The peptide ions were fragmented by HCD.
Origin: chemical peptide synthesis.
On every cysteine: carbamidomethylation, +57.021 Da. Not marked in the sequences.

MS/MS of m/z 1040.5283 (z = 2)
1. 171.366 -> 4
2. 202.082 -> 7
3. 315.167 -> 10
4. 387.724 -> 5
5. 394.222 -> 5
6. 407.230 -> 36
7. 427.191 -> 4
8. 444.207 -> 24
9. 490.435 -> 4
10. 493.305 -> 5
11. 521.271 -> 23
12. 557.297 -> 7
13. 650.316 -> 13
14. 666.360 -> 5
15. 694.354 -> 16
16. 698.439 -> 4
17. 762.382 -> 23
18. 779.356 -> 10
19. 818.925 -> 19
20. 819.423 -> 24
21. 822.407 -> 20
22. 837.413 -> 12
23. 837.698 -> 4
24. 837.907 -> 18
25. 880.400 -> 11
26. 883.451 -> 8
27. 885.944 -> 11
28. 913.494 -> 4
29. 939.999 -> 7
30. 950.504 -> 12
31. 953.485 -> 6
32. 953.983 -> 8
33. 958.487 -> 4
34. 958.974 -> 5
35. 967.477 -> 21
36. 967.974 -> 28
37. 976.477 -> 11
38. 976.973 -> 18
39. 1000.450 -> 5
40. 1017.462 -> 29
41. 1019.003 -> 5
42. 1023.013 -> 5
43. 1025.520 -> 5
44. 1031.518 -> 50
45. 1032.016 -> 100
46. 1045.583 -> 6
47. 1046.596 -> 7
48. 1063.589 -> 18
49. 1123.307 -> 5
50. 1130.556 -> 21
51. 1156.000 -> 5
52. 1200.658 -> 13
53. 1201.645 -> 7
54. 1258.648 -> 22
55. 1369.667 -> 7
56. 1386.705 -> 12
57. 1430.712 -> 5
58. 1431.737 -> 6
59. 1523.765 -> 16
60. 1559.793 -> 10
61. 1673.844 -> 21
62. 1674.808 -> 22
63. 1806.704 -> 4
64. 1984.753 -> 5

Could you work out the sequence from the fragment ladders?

For the precursor at m/z 1040.5283 in charge state 2+, the neutral mass is 2079.042 Da.

The y-ion series, read from the C-terminus, with a start of 19.018 (water plus a proton):
y 407.230: +388.212 = an open gap
y 521.271: +114.041 = N
y 650.316: +129.045 = E
y 779.356: +129.040 = E
y 880.400: +101.044 = T
y 1017.462: +137.062 = H
y 1130.556: +113.094 = L/I
y 1258.648: +128.092 = K
y 1386.705: +128.057 = Q
y 1523.765: +137.060 = H
Whole peptide (MH+) minus the last y ion: 556.28 = an open gap

The b series goes from the N-terminus, and its starting value is a proton (1.007):
b2 202.082: +201.075 = tentatively N + S, order unknown
b3 315.167: +113.085 = L/I
b4 444.207: +129.040 = E
b5 557.297: +113.090 = L/I
b6 694.354: +137.057 = H
b7 822.407: +128.053 = Q
b8 950.504: +128.097 = K
b9 1063.589: +113.085 = L/I
b10 1200.658: +137.069 = H
b 1559.793: +359.135 = an open gap
b 1673.844: +114.051 = N
Interval from the last b ion to the full peptide (MH+ less H2O): 388.19 = an open gap

Putting the steps together: (201.075 Da)LELHQKLHTEEN(388.212 Da). This is not a full sequence. Any L could be I.

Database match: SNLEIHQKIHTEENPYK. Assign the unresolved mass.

Gap 201.075 -> SN (201.075)
Gap 388.212 -> PYK (388.211)
Total: 2079.039 Da calculated, 2079.042 Da from the precursor.

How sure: 99%
Assigned peaks: b(2) 202.082, b(3) 315.167, int HQK 394.222, y(3) 407.230, b(4)-17 427.191, b(4) 444.207, y(4) 521.271, b(5) 557.297, y(5) 650.316, a(6) 666.360, b(6) 694.354, y(12)^2+ 762.382, y(6) 779.356, y(13)^2+ 818.925, y(13)^2+ isotope 819.423, b(7) 822.407, b(14)^2+ 837.413, b(14)^2+ isotope 837.907, y(7) 880.400, y(14)^2+ 883.451, b(15)^2+ 885.944, y(15)^2+ 939.999, b(8) 950.504, b(16)-18^2+ 958.487, b(16)-17^2+ 958.974, b(16)^2+ 967.477, b(16)^2+ isotope 967.974, y(8)-17 1000.450, y(8) 1017.462, prec-18^2+ 1031.518, prec-17^2+ 1032.016, b(9)-18 1045.583, b(9) 1063.589, y(9) 1130.556, b(10) 1200.658, y(10) 1258.648, y(11)-17 1369.667, y(11) 1386.705, b(12) 1430.712, y(12) 1523.765, b(13) 1559.793, b(14) 1673.844